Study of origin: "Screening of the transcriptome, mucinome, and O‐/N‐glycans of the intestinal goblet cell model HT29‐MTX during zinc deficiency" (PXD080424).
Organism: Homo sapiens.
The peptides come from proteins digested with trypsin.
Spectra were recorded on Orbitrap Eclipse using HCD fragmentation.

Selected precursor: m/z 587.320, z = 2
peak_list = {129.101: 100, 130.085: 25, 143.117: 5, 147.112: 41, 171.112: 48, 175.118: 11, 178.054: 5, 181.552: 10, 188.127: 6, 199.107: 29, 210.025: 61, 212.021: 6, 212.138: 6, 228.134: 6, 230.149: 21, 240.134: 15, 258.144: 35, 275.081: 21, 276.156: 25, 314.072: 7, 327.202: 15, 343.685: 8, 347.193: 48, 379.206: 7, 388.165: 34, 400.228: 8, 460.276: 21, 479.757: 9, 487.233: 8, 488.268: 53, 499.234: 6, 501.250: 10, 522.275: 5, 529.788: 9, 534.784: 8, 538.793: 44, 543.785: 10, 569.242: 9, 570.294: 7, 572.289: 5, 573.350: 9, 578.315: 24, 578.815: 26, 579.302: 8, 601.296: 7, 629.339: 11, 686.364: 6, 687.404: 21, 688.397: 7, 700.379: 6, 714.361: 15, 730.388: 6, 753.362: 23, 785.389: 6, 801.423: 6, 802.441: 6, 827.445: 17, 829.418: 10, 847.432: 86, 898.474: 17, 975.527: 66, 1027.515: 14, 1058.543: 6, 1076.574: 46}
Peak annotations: y1-H2O at 129.101, y1-NH3 at 130.085, y1 at 147.112, a2 at 171.112, b2 at 199.107, int TK-H2O at 212.138, int NL at 228.134, int TK at 230.149, y2-H2O at 258.144, int C[+57.0215]N at 275.081, y2 at 276.156, b3 at 327.202, y3 at 347.193, int C[+57.0215]NL at 388.165, y4 at 460.276, y8-NH3^2+ at 479.757, b4 at 487.233, y8^2+ at 488.268, int C[+57.0215]NLL at 501.250, y9-H2O^2+ at 529.788, y9^2+ at 538.793, prec-H2O^2+ at 578.315, prec-H2O^2+ isotope at 578.815, a6 at 686.364, y6 at 687.404, b6 at 714.361, b7 at 827.445, y7-H2O at 829.418, y7 at 847.432, b8 at 898.474, y8 at 975.527, b9 at 1027.515, y9 at 1076.574
What it could be:
#1 PTKC[+57.0215]NLLAEK | 0.99
Mods: carbamidomethylation on C4; Formula: C50H88N14O16S; Theoretical neutral mass: 1172.6223 Da; Intensity explained: 76%; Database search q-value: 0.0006; From protein: Alpha-2-HS-glycoprotein (AHSG, P12763); Species: Bos taurus; Order taken from the database: N5-L6